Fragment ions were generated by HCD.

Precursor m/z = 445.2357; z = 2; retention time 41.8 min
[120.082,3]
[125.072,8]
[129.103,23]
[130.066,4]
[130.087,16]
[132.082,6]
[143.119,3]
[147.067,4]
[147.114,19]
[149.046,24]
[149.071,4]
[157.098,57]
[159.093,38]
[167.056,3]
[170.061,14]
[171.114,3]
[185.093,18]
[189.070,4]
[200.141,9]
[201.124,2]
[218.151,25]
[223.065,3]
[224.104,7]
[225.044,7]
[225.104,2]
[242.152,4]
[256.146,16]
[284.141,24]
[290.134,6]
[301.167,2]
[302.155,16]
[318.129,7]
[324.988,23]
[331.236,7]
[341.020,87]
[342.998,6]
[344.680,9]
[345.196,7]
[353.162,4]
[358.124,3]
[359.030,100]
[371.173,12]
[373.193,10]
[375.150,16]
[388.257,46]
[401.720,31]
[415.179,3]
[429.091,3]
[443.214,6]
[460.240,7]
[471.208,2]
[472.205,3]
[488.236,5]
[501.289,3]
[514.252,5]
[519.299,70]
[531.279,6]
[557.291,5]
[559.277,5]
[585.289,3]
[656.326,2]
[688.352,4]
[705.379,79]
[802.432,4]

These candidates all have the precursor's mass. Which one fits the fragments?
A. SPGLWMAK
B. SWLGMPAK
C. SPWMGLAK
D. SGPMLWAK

Option C.

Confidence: 0.99
Peak identities: 705.379 is y6 | 519.299 is y5 | 157.098 is a2 | 388.257 is y4 | 159.093 is W immonium | 401.720 is y7²⁺ | 218.151 is y2 | 284.141 is internal PW | 129.103 is y1-H2O | 147.114 is y1 | 185.093 is b2 | 130.087 is y1-NH3 | 302.155 is internal MGL | 256.146 is internal PW-CO | 375.150 is internal WMG | 371.173 is b3 | 373.193 is internal MGLA | 200.141 is y2-H2O | 344.680 is y6-NH3²⁺ | 331.236 is y3 | 318.129 is internal WM | 290.134 is internal WM-CO | 488.236 is internal WMGL | 242.152 is internal GLA | 688.352 is y6-NH3 | 353.162 is b3-H2O | 802.432 is y7 | 189.070 is internal MG | 585.289 is internal PWMGL | 472.205 is internal PWMG | 415.179 is internal PWM | 171.114 is internal GL | 143.119 is internal GL-CO | 656.326 is internal PWMGLA | 201.124 is y2-NH3